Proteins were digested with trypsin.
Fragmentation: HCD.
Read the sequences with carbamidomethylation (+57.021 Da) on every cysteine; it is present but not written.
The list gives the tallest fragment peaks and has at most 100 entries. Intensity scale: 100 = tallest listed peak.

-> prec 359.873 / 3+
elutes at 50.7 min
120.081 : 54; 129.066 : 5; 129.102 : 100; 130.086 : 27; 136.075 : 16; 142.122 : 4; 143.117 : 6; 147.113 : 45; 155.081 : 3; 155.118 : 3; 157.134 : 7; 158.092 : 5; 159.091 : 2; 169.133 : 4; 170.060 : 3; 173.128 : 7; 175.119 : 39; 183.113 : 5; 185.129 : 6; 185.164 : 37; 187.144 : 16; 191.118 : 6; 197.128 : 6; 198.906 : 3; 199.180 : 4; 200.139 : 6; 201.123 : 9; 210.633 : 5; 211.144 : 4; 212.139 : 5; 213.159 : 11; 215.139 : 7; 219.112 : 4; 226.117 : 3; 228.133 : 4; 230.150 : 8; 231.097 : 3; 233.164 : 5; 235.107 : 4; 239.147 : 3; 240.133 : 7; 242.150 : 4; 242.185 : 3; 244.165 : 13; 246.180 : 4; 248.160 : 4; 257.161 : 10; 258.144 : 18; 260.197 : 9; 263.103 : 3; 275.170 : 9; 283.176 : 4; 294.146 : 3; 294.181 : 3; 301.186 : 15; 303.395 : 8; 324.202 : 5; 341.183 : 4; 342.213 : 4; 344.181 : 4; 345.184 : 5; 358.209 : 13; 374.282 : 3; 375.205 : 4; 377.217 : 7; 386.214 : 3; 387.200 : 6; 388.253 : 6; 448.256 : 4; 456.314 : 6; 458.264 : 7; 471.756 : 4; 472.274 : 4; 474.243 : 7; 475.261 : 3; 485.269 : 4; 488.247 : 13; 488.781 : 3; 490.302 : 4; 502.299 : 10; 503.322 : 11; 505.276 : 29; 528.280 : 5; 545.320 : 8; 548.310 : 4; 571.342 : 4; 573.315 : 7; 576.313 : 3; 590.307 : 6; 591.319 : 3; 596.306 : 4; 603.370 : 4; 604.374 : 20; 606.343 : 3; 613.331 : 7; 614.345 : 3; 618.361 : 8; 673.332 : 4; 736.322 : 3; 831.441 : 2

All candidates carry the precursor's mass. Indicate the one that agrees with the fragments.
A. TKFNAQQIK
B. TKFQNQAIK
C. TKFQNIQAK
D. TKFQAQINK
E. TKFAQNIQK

Candidate E: TKFAQNIQK. A count of matched b and y ions gives 7 for A, 6 for B, 5 for C, 7 for D and 9 for E.

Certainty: 99%
Fragment matches: immonium F = 120.081; y1-H2O = 129.102; y1-NH3 = 130.086; y1 = 147.113; b2-H2O = 212.139; b2 = 230.150; y2-H2O = 257.161; y2-NH3 = 258.144; y2 = 275.170; b3 = 377.217; y3 = 388.253; b4 = 448.256; y4-NH3 = 485.269; y8++ = 488.781; y4 = 502.299; b5 = 576.313; y5-NH3 = 613.331; b6-NH3 = 673.332; y7-NH3 = 831.441